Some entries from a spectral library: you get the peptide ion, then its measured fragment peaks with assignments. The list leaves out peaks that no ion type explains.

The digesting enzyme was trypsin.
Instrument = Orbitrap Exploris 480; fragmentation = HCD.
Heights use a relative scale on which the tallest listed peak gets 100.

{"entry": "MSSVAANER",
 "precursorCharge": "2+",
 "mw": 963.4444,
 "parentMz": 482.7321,
 "MZ": [104.053,143.082,159.114,169.099,171.114,175.120,187.109,191.086,201.070,219.081,240.136,256.132,258.148,274.141,280.644,287.136,288.103,304.163,306.113,330.181,345.178,364.689,387.169,401.181,418.207,472.218,489.244,543.259,560.282,659.352,728.372,729.363,746.383,815.411,833.416],
 "rel_int": [44,1,12,2,1,8,4,27,6,17,2,4,1,2,1,1,24,1,6,1,2,2,3,3,7,2,32,3,100,27,3,2,71,6,63],
 "annotation": ["immonium M","internal AA","internal SV-CO","internal SV-H2O","internal VA","y1","internal SV","a2","b2-H2O","b2","internal SVA-H2O","internal SSV-H2O","internal SVA","internal SSV","y5++","y2-NH3","b3-H2O","y2","b3","y6++","internal SSVA","y7-H2O++","b4-H2O","y3-NH3","y3","y4-NH3","y4","y5-NH3","y5","y6","y7-H2O","y7-NH3","y7","y8-H2O","y8"]}
P(correct): 99%

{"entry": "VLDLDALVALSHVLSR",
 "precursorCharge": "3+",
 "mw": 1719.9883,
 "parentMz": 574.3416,
 "MZ": [185.165,201.126,213.162,229.120,300.158,328.188,344.149,415.185,491.298,583.356,611.369,627.337,698.396,754.925,755.434,811.480,882.521,981.586,1094.676],
 "rel_int": [80,17,22,22,14,26,11,41,20,17,15,11,49,23,26,43,100,57,23],
 "annotation": ["a2","internal LS","b2","internal LD","internal LDA","b3","internal DLD","internal DLDA","y9++","y11++","y5","b6","y6","y14++","y14++ isotope","y7","y8","y9","y10"]}
P(correct): 99%

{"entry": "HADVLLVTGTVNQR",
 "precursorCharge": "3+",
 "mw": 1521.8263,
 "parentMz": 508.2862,
 "MZ": [110.072,131.082,141.067,159.077,173.130,175.119,185.166,201.125,209.106,213.162,242.115,260.127,300.169,303.181,324.131,325.188,328.680,379.203,395.207,400.197,417.223,423.201,425.249,428.740,444.754,502.283,502.611,516.292,518.279,536.285,617.339,621.374,631.359,649.370,656.349,674.362,720.440,748.440,757.398,775.410,856.467,874.480,969.544],
 "rel_int": [14,4,3,6,6,8,3,7,6,3,3,2,4,3,9,7,5,16,5,3,24,28,6,3,3,4,8,22,2,84,25,14,3,100,11,65,3,17,28,75,11,13,3],
 "annotation": ["immonium H","internal TG-CO","internal TG-H2O","internal TG","internal VT-CO","y1","internal VL-CO","internal VT","b2","internal VL","internal TGT-H2O","internal TGT","y5-H2O++","y2","b3","b6++","y6-H2O++","y7-H2O++","a4","y3-NH3","y3","b4","b8++","y8-H2O++","b9-H2O++","prec-H2O+++","prec-NH3+++","y4","b5-H2O","b5","y5","a6","b6-H2O","b6","y6-H2O","y6","a7","b7","y7-H2O","y7","y8-H2O","y8","y9-H2O"]}
P(correct): 99%